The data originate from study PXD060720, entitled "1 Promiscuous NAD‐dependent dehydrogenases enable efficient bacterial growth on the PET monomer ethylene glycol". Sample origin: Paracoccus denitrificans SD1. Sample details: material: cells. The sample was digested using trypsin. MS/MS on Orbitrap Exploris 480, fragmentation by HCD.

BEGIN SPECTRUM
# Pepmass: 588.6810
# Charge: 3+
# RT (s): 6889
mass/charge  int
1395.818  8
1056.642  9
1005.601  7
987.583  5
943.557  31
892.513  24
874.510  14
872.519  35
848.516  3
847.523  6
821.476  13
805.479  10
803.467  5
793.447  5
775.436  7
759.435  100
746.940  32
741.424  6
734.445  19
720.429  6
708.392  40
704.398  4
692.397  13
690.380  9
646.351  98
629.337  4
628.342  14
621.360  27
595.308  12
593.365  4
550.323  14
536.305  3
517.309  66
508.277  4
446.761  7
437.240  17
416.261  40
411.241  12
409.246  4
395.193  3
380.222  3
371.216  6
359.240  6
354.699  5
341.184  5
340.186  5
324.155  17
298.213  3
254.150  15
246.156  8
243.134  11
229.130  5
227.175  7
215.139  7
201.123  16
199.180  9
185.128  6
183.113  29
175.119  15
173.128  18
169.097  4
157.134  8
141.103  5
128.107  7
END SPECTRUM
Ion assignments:
141.10: internal AP-CO
157.13: internal LA-CO
169.10: internal AP
173.13: a2
175.12: y1
183.11: b2-H2O
185.13: internal LA
199.18: internal LL-CO
201.12: b2
215.14: internal EL-CO
227.18: internal LL
229.13: y2-NH3
243.13: internal EL
246.16: y2
254.15: b3-H2O
298.21: internal LLA
324.16: internal PPE
340.19: internal PEL
359.24: y3
371.22: y7-H2O 2+
380.22: y7 2+
395.19: internal APPE
416.26: y4
437.24: internal PPEL
517.31: y5
550.32: internal PPELL
595.31: b6
621.36: internal PPELLA
628.34: y6-H2O
646.35: y6
690.38: b7-H2O
708.39: b7
741.42: y7-H2O
746.94: y14 2+
759.44: y7
803.47: b8-H2O
821.48: b8
872.52: y8
874.51: b9-H2O
892.51: b9
943.56: y9
987.58: b10-H2O
1005.60: b10
1056.64: y10
1395.82: y13
What it could be:
1. VTAPPELLAIIETGLAR - 0.99
Mods: none
Chemical formula: C80H138N20O24
Precursor error: +1.1 ppm
Intensity explained: 87%
Bond coverage: 14 of 16
Protein match: YlxR domain-containing protein (Pden_2593, A1B586)
Organism: Paracoccus denitrificans
Precursor neutral mass: 1763.021 Da